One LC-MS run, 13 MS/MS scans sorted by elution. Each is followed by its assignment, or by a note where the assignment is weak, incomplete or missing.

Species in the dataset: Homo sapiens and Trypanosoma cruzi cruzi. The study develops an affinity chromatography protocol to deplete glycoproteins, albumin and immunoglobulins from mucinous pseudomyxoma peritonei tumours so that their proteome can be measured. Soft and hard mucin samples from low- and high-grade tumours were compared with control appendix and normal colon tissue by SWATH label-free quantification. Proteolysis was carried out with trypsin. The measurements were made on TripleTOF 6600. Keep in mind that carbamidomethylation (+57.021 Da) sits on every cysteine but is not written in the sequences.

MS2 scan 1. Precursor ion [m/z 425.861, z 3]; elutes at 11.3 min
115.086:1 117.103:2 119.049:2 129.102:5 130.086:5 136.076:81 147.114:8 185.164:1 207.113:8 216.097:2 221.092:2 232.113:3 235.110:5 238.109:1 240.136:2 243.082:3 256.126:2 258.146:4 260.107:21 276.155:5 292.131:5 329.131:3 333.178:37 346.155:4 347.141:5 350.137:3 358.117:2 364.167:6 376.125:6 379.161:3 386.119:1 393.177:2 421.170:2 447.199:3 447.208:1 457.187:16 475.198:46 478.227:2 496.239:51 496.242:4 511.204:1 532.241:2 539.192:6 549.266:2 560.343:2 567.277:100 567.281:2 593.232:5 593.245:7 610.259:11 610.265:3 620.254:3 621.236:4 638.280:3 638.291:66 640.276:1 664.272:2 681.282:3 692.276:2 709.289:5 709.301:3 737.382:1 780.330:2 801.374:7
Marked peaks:
- 147.114: y1 +K
- 276.155: y2 +E
- 333.178: y3 +G
- 496.239: y4 +Y
- 567.277: y5 +A
- 801.374: y7 +YA
- 260.107: b2 +VC
- 347.141: b3 +S
- 475.198: b4 +Q
- 709.301: b6 +YA
- 780.330: b7 +A
- 129.102: y1-H2O
- 130.086: y1-NH3
- 258.146: y2-H2O
- 478.227: y4-H2O
- 549.266: y5-H2O
- 329.131: b3-H2O
- 457.187: b4-H2O
- 620.254: b5-H2O
- 621.236: b5-NH3
- 692.276: b6-NH3
- 232.113: a2
- 447.199: a4
- 638.291: precursor 2+
- 207.113: internal YA-CO
- 216.097: internal SQ
- 221.092: internal YG
- 235.110: internal YA
- 292.131: internal QY
- 350.137: internal YGE
- 379.161: internal SQY
- 421.170: internal AYGE
- 539.192: internal CSQY
- 136.076: Y immonium
Rank 1: VCSQYAAYGEK
Conf.: 99%
Alternatives: none in contention
Theoretical neutral mass: 1274.5601 Da; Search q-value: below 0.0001; Neutral mass: 1274.561 Da; Residues whose order the peaks leave open: V1-C2, Y5-A6

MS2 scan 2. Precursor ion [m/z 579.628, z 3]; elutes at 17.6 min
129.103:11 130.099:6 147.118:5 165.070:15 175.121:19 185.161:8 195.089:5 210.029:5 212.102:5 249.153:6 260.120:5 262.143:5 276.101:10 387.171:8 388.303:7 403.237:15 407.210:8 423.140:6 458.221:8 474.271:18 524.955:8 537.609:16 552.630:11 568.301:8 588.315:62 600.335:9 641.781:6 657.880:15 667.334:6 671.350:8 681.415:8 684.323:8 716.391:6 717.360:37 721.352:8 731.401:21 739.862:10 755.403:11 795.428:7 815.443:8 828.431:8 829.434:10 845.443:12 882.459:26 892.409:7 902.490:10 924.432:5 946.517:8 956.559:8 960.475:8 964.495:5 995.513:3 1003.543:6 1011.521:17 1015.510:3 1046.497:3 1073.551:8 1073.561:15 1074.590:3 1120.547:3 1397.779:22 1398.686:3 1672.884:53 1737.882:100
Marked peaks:
- 175.121: y1 +R
- 403.237: y3 +ID
- 474.271: y4 +A
- 588.315: y5 +N
- 717.360: y6 +E
- 845.443: y7 +K
- 960.475: y8 +D
- 1073.561: y9 +L
- 657.880: y11 2+ +LK
- 731.401: y12 2+ +M(ox)
- 795.428: y13 2+ +Q
- 276.101: b2 +M(ox)Q
- 423.140: b3 +M(ox)
- 828.431: y7-NH3
- 1397.779: y12-CH4SO
Rank 1: M(ox)QM(ox)LKLDKENAIDR
Conf.: 50%
Alternatives: M(ox)QM(ox)LKLDKENALDR (50%)
Neutral mass: 1735.862 Da

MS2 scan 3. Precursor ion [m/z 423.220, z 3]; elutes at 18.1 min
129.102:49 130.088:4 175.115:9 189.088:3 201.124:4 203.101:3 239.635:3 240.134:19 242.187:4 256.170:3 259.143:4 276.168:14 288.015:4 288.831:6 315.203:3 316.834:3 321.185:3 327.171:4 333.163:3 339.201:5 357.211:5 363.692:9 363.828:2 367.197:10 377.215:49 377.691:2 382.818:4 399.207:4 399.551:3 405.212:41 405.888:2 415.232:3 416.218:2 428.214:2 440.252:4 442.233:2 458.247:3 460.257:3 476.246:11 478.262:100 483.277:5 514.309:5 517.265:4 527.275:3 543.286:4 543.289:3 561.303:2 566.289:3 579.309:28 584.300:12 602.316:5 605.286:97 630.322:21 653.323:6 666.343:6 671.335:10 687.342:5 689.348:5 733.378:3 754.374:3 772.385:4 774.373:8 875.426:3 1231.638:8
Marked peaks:
- 276.168: y2 +TR
- 377.215: y3 +T
- 478.262: y4 +T
- 239.635: y4 2+
- 579.309: y5 +T
- 666.343: y6 +S
- 357.211: b3 +EKV
- 602.316: b6 +TSG
- 689.348: b7 +S
- 259.143: y2-NH3
- 460.257: y4-H2O
- 561.303: y5-H2O
- 240.134: b2-H2O
- 339.201: b3-H2O
- 440.252: b4-H2O
- 584.300: b6-H2O
- 671.335: b7-H2O
- 772.385: b8-H2O
- 189.088: internal TS
- 201.124: internal VT
- 203.101: internal TT
Rank 1: EKVTSGSTTTTR
Conf.: 99%
Alternatives: none in contention
Theoretical neutral mass: 1266.6416 Da; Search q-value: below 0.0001; Neutral mass: 1266.638 Da; Residues whose order the peaks leave open: E1-V3, T4-G6, T11-R12

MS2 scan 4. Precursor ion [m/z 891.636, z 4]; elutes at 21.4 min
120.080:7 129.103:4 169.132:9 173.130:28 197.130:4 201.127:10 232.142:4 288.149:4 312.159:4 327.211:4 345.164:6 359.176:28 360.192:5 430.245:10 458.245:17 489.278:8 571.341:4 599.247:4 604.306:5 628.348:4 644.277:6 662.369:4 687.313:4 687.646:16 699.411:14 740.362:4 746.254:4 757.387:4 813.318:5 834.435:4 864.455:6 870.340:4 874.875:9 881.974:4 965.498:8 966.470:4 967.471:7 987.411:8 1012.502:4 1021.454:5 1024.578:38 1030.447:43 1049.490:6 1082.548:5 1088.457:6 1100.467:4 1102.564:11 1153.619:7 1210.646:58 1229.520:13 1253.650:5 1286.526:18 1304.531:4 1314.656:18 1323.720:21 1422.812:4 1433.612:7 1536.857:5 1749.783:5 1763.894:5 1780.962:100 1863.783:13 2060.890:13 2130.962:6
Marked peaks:
- 232.142: y2 +GR
- 489.278: y4 +EK
- 604.306: y5 +D
- 864.455: y7 +FL
- 965.498: y8 +T
- 1102.564: y9 +H
- 1314.656: y11 +PD
- 874.875: y15 2+
- 1863.783: y16 +D
- 1030.447: y18 2+ +PV
- 687.313: y18 3+
- 2130.962: y19 +A
- 1100.467: b10
- 1229.520: b11 +E
- 1286.526: b12 +G
- 1433.612: b13 +F
- 987.411: b27 3+
- 1021.454: y18-H2O 2+
- 173.130: a2
- 120.080: F immonium
Rank 1: SLSEADSHCLEGFAPVDGCGCPDHTFLDEKGR
Conf.: 90%
Alternatives: none in contention
Theoretical neutral mass: 3562.5188 Da; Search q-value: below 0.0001; Neutral mass: 3562.515 Da; Residues whose order the peaks leave open: S1-L10, P15-V16, G18-C21, P22-D23, F26-L27, E29-K30, G31-R32

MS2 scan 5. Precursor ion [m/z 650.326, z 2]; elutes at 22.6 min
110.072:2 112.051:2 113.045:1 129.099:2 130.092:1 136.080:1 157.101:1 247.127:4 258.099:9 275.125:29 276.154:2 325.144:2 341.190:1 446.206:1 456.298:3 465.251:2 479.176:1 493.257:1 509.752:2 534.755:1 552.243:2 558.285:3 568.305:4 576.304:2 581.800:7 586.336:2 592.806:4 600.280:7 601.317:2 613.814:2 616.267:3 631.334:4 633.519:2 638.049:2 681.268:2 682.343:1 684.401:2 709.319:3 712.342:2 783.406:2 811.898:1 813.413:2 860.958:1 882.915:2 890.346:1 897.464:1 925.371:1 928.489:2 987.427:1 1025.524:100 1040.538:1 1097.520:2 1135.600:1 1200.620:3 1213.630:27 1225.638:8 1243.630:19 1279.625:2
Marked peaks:
- 456.298: y4
- 684.401: y6 +VE
- 928.489: y8 +ED
- 1025.524: y9 +P
- 581.800: y10 2+ +H
- 275.125: b2 +HH
- 568.305: y5-NH3
- 247.127: a2
- 110.072: H immonium
Rank 1: HHPEDVEPALR
Conf.: 99%
Alternatives: none in contention
Theoretical neutral mass: 1298.6367 Da; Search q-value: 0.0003; Neutral mass: 1298.637 Da; Residues whose order the peaks leave open: E4-D5, V6-E7, P8-R11

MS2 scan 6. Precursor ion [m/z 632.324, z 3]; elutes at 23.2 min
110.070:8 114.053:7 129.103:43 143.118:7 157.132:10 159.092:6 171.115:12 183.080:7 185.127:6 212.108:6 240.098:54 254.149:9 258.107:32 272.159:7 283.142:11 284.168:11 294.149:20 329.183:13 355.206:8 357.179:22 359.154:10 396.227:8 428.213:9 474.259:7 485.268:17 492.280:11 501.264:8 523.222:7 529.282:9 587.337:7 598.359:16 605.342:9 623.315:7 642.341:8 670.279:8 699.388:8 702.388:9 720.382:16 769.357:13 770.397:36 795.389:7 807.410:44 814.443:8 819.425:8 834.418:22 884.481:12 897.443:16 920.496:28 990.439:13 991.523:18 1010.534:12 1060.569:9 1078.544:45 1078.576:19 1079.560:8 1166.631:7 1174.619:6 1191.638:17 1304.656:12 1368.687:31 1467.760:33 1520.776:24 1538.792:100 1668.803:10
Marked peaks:
- 294.149: y2 +M(ox)K
- 523.222: y4 +ND
- 670.279: y5 +F
- 769.357: y6 +V
- 897.443: y7 +K
- 1010.534: y8 +I
- 1166.631: y10 +GV
- 1368.687: y12 +SD
- 1467.760: y13 +V
- 1538.792: y14 +A
- 819.425: y15 2+ +V
- 114.053: b1 +(ac)-A
- 258.107: b3 +SG
- 357.179: b4 +V
- 428.213: b5 +A
- 129.103: y1-H2O
- 1520.776: y14-H2O
- 183.080: b2-H2O
- 240.098: b3-H2O
- 329.183: a4
- 359.154: internal VSDG
Rank 1: (ac)-ASGVAVSDGVIKVFNDM(ox)K
Conf.: 99%
Alternatives: none in contention
Theoretical neutral mass: 1893.9506 Da; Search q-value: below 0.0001; Neutral mass: 1893.950 Da; Residues whose order the peaks leave open: S2-G3, S7-D8, G9-V10, N15-D16, M17-K18

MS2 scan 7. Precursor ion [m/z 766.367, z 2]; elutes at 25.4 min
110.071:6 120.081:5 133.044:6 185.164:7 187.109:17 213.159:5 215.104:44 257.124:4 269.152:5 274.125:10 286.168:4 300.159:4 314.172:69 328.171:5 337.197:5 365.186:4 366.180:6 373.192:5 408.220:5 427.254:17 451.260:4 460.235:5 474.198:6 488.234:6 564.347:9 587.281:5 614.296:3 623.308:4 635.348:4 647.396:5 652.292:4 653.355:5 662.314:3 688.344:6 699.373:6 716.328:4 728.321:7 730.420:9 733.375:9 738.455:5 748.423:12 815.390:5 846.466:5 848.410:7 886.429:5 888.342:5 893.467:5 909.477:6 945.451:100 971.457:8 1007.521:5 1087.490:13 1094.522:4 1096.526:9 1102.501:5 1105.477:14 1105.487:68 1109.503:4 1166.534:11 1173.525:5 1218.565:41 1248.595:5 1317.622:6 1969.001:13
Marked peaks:
- 733.375: y7
- 848.410: y8 +D
- 945.451: y9 +P
- 1105.487: y10 +C
- 1218.565: y11 +I
- 1317.622: y12 +V
- 215.104: b2 +DV
- 314.172: b3 +V
- 427.254: b4 +I
- 587.281: b5 +C
- 1087.490: y10-H2O
- 187.109: a2
- 185.164: internal VI-CO
- 213.159: internal VI
- 274.125: internal IC
- 373.192: internal VIC
- 133.044: C(cam) immonium
Rank 1: DVVICPDASLEDAK
Conf.: 90%
Alternatives: none in contention
Theoretical neutral mass: 1530.7236 Da; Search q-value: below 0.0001; Neutral mass: 1530.719 Da; Residues whose order the peaks leave open: D1-V2, A8-K14

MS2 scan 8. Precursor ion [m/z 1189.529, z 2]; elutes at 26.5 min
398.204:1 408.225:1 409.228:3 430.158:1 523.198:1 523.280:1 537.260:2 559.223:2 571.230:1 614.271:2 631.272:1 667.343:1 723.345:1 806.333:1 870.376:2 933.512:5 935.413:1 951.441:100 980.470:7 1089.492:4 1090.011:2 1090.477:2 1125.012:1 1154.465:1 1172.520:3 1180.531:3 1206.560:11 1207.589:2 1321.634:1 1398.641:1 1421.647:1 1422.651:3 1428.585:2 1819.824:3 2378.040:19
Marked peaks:
- 409.228: y3 +PHR
- 523.280: y4 +N
- 980.470: y8
- 1206.560: y10 +PE
- 1421.647: y12 +TN
- 1819.824: y16
- 1089.492: y19 2+ +PTC
- 1125.012: y20 2+ +A
- 559.223: b5
- 870.376: b8 +PDV
- 1154.465: b11-H2O
- 1180.531: precursor-H2O 2+
- 2378.040: precursor
Rank 1: EAPTCPDVSTNPEPCSLNPHR
Conf.: 90%
Alternatives: none in contention
Theoretical neutral mass: 2377.0427 Da; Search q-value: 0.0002; Neutral mass: 2377.043 Da; Residues whose order the peaks leave open: P3-C5, P6-V8, T10-N11, P12-E13, P14-L17, P19-R21

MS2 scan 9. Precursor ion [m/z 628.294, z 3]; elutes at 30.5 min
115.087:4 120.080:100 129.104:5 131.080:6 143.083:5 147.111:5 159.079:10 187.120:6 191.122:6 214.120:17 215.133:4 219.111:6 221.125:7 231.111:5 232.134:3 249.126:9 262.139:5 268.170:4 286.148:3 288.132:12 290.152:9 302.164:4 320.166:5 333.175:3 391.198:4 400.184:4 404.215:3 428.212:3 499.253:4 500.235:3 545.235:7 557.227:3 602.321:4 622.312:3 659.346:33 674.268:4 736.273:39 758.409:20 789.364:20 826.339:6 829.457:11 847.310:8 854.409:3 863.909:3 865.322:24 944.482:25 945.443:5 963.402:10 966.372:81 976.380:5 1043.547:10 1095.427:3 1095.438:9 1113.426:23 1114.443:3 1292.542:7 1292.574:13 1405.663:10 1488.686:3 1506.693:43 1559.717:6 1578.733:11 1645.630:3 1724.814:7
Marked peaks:
- 147.111: y1 +K
- 219.111: b2 +FA
- 320.166: b3 +T
- 1506.693: b14
- 129.104: y1-H2O
- 1488.686: b14-H2O
- 191.122: a2
- 120.080: F immonium
Rank 1: FATGGNDANIMIWDTEK
Conf.: 90%
Alternatives: none in contention
Theoretical neutral mass: 1881.8567 Da; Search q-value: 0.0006; Neutral mass: 1881.860 Da; Residues whose order the peaks leave open: F1-A2, G4-D14, T15-E16

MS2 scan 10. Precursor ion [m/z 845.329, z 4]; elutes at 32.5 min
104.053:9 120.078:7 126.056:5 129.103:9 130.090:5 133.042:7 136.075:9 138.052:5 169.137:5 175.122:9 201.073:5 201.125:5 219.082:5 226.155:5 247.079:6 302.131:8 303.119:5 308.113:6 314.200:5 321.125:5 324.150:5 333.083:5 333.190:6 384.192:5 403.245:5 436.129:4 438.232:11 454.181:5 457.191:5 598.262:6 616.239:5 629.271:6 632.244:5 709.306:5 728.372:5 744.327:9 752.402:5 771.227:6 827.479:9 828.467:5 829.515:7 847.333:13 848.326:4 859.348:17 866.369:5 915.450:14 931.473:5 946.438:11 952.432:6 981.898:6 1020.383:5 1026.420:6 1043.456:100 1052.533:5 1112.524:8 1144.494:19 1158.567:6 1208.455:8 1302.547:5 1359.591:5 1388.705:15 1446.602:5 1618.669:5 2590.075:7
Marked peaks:
- 175.122: y1 +R
- 632.244: y4 +CHC
- 847.333: y6 +SQ
- 1043.456: y8 +PV
- 1302.547: y10 +CV
- 1359.591: y11 +G
- 1446.602: y12 +S
- 1618.669: y14 +GD
- 866.369: y15 2+ +I
- 247.079: b2 +MD
- 771.227: b6
- 308.113: y4-NH3 2+
- 1026.420: y8-NH3
- 2590.075: y23-H2O
- 219.082: a2
- 201.125: internal TV
- 104.053: M immonium
- 120.078: F immonium
- 133.042: C(cam) immonium
- 136.075: Y immonium
Rank 1: MDGCFCPEGTVYDDIGDSGCVPVSQCHCR
Conf.: 90%
Alternatives: none in contention
Theoretical neutral mass: 3377.2974 Da; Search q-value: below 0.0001; Neutral mass: 3377.287 Da; Residues whose order the peaks leave open: M1-D2, G3-C6, P7-D14, G16-D17, C20-V21, P22-V23, S24-Q25, C26-C28

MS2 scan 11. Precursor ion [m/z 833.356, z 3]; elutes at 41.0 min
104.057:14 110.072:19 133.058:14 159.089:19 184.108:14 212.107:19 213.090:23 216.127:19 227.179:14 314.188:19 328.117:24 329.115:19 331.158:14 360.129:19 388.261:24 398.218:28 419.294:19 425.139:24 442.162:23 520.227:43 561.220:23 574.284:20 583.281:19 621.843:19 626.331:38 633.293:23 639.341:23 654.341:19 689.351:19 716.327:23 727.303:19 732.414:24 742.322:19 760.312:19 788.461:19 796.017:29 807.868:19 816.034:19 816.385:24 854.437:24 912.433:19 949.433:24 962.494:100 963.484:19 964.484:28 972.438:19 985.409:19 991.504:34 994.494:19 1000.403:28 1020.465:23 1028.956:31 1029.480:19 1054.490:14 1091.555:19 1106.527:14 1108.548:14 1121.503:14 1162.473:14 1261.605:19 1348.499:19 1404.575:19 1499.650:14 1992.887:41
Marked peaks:
- 398.218: y3 +HNK
- 626.331: y5 +ID
- 854.437: y7 +LD
- 991.504: y8 +H
- 1106.527: y9 +D
- 807.868: y13 2+
- 1028.956: y17 2+
- 212.107: b2 +NP
- 442.162: b4 +DD
- 1020.465: y17-NH3 2+
- 425.139: b4-NH3
- 184.108: a2
- 110.072: H immonium
Rank 1: NPDDPDMVDVFM(ox)DHLDIDHNK
Conf.: 80%
Alternatives: NPDDPDM(ox)VDVFMDHLDIDHNK (5%)
Neutral mass: 2497.046 Da

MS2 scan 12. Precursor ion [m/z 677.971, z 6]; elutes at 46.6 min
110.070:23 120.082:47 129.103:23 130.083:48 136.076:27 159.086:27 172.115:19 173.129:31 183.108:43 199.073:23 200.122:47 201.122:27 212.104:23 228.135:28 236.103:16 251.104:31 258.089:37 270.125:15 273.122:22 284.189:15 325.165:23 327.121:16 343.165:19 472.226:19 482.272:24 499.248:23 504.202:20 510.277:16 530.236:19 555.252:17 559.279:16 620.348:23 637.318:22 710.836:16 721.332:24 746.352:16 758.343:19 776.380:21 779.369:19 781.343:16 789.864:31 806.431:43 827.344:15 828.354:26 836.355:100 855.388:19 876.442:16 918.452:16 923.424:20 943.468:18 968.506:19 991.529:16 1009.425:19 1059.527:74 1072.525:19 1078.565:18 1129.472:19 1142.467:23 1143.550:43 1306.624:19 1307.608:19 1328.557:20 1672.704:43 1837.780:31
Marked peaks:
- 620.348: y5
- 806.431: y6 +W
- 943.468: y7 +H
- 1072.525: y8 +E
- 1143.550: y9 +A
- 1306.624: y10 +Y
- 710.836: y11 2+ +N
- 746.352: y12 2+ +A
- 789.864: y13 2+ +S
- 343.165: b9 3+
- 1142.467: b10 +D
- 1328.557: b11 +W
- 721.332: b12 2+ +L
- 836.355: b14 2+ +DD
- 129.103: y1-H2O
- 327.121: b6-H2O 2+
- 827.344: b14-H2O 2+
- 110.070: H immonium
- 136.076: Y immonium
Rank 1: AQSSCHDKLDWLDDPCSLNIESANYAEHWCSLLK
Conf.: 90%
Alternatives: none in contention
Theoretical neutral mass: 4061.7982 Da; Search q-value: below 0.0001; Neutral mass: 4061.782 Da; Residues whose order the peaks leave open: A1-L9, P15-E21, C30-K34

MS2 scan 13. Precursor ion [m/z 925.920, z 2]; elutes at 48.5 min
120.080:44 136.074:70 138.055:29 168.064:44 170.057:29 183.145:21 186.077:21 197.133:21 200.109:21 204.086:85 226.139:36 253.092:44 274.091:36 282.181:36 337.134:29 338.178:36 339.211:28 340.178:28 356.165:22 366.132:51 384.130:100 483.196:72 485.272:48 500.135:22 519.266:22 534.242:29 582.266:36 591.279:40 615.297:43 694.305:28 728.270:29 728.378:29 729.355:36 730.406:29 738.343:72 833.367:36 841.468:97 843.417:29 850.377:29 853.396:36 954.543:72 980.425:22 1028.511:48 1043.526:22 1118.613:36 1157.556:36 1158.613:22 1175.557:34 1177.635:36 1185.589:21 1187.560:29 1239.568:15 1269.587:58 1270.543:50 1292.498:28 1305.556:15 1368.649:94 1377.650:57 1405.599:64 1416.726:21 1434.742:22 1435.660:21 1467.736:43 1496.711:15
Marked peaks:
- 591.279: y5
- 738.343: y6 +F
- 853.396: y7 +D
- 1269.587: y11
- 1368.649: y12 +V
- 1467.736: y13 +V
- 253.092: b2 +DH
- 384.130: b3 +M
- 483.196: b4 +V
- 582.266: b5 +V
- 980.425: b9-H2O
- 120.080: F immonium
Rank 1: DHMVVSSELDFGNSWK
Conf.: 90%
Alternatives: none in contention
Theoretical neutral mass: 1849.8305 Da; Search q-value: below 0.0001; Neutral mass: 1849.825 Da; Residues whose order the peaks leave open: D1-H2, S6-L9, G12-K16